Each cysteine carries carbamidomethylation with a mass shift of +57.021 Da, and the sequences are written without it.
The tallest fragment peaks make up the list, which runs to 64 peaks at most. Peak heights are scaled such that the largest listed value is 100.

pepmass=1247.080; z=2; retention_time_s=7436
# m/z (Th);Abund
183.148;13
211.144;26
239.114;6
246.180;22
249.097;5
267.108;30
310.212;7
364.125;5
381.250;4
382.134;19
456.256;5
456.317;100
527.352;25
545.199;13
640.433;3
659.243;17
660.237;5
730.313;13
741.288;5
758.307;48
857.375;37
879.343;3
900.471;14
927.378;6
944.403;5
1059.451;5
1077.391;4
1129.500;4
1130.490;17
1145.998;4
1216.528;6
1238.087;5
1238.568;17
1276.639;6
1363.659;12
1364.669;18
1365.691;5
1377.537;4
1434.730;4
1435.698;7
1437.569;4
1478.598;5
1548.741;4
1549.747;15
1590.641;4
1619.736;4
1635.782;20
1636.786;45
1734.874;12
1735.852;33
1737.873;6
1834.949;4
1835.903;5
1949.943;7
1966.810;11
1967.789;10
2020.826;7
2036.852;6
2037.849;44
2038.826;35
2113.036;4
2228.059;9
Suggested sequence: HEDYNVVSN[Deamidated]ASCTTNCLAPIVK 0.45; HEDYNVVSNASCTTNCLAPIVK selected as M+1 0.40; none of these 0.15
The extra dalton could be deamidation or an isotope peak.
Observed mass: 2492.145 Da
Peak labels (best match): 183.148 int. PI-CO, 211.144 int. PI, 239.114 a2, 246.180 y2, 249.097 b2-H2O, 267.108 b2, 310.212 int. PIV, 364.125 b3-H2O, 381.250 int. APIV, 382.134 b3, 456.317 y4, 527.352 y5, 545.199 b4, 640.433 y6, 659.243 b5, 730.313 a6, 741.288 b6-NH3, 758.307 b6, 857.375 b7, 927.378 b8-NH3, 944.403 b8, 1059.451 b9, 1130.490 b10, 1238.087 precursor-H2O 2+, 1238.568 precursor-NH3 2+, 1276.639 y11, 1363.659 y12, 1364.669 y12 13C, 1377.537 b12, 1434.730 y13, 1478.598 b13, 1549.747 y14, 1619.736 y15-NH3, 1636.786 y15, 1735.852 y16, 1966.810 b17, 2020.826 b18-NH3, 2037.849 b18

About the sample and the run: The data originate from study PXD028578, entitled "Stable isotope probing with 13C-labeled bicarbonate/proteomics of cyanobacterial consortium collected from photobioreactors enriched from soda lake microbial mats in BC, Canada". Sample conditions: organism: cyanobacterial consortium (Candidatus Phormidium alkaliphilum with heterotrophic bacteria); material: cell pellet; treatment: 13C-bicarbonate (2% 13C); setting: stirred photobioreactor, 16:8 h light:dark. Digestion was done with trypsin. Precursors were fragmented using HCD; instrument: Q Exactive.